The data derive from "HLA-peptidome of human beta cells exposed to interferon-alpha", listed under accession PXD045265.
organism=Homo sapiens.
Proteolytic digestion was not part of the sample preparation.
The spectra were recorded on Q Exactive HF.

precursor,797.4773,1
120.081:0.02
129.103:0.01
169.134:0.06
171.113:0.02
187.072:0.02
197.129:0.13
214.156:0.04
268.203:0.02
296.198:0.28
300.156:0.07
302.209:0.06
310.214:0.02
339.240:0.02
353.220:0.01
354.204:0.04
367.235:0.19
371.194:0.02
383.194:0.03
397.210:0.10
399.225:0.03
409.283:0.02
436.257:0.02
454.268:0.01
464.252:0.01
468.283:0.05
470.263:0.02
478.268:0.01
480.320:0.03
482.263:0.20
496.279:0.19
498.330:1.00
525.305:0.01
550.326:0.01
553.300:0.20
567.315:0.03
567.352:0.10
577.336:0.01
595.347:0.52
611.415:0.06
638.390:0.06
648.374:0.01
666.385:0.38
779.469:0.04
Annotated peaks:
- 302.209: y3 +VAI
- 498.330: y5 +PV
- 611.415: y6 +I
- 187.072: b2 +GE
- 300.156: b3 +I
- 397.210: b4 +P
- 496.279: b5 +V
- 595.347: b6 +V
- 666.385: b7 +A
- 478.268: b5-18
- 577.336: b6-18
- 648.374: b7-18
- 468.283: a5
- 567.352: a6
- 638.390: a7
- 779.469: parent-18
- 169.134: int. PV-28
- 171.113: int. VA
- 197.129: int. PV
- 296.198: int. PVV
- 310.214: int. IPV
- 367.235: int. PVVA
- 409.283: int. IPVV
Call: GEIPVVAI 99%
Calculated mass: 796.4695 Da
Error: +0.7 ppm
Intensity explained: 81%
Backbone bonds with an ion: 6 of 7
Protein match: Protein disulfide-isomerase A3 (PDIA3, P30101)
Taxon: Homo sapiens
Neutral mass: 796.470 Da